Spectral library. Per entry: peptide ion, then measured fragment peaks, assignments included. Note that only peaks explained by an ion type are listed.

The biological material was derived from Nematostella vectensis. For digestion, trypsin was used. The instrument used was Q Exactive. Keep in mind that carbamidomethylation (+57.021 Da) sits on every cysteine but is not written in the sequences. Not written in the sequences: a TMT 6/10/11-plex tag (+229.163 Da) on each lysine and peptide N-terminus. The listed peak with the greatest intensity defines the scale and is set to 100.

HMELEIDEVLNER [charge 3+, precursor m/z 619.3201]
102.055	25	E immonium
104.053	16	M immonium
110.071	14	H immonium
158.092	4	y1-NH3
175.118	32	y1
201.123	4	int ID-CO
215.138	6	int EL-CO
229.117	9	int ID
230.169	32	cleaved tag
243.133	10	int EL
244.092	5	int NE
245.076	12	int DE
261.088	3	int ME
304.159	4	y2
344.144	6	int DEV
361.695	3	b4-H2O^2
367.228	40	b1
401.178	5	y3-NH3
418.204	14	y3
435.222	14	b5^2
470.277	4	a2
498.269	15	b2
531.288	25	y4
627.310	100	b3
630.358	18	y5
712.399	4	a4
740.393	51	b4
759.398	21	y6
856.405	4	y7-H2O
869.436	31	b5
874.422	35	y7
987.502	12	y8
1116.544	7	y9
Estimated confidence: very strong, 99%

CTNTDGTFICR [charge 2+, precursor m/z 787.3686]
112.087	8	R-NH3 immonium
120.081	37	F immonium
133.043	7	C(cam) immonium
157.108	2	y1-H2O
158.092	7	y1-NH3
175.118	43	y1
230.169	60	cleaved tag
274.121	4	int IC
288.133	4	int GTF-H2O
306.143	3	int GTF
318.122	27	y2-NH3
335.148	10	y2
362.204	23	a1
390.199	26	b1
431.206	7	y3-NH3
448.230	4	y3
463.252	7	a2
476.222	2	y8-H2O^2
491.246	7	b2
577.295	2	a3
595.299	4	y4
605.289	10	b3
678.342	4	y5-H2O
696.344	2	y5
706.336	7	b4
735.359	2	y6-H2O
736.341	3	y6-NH3
753.368	100	y6
803.355	4	b5-H2O
804.337	2	b5-NH3
821.363	54	b5
868.393	5	y7
878.382	10	b6
951.436	8	y8-H2O
961.422	11	b7-H2O
969.444	7	y8
979.431	27	b7
1066.458	3	y9-NH3
1098.506	6	a8
1108.490	6	b8-H2O
1126.500	23	b8
1166.516	2	y10-H2O
1184.530	17	y10
1211.588	2	a9
1239.584	9	b9
Estimated confidence: very strong, 99%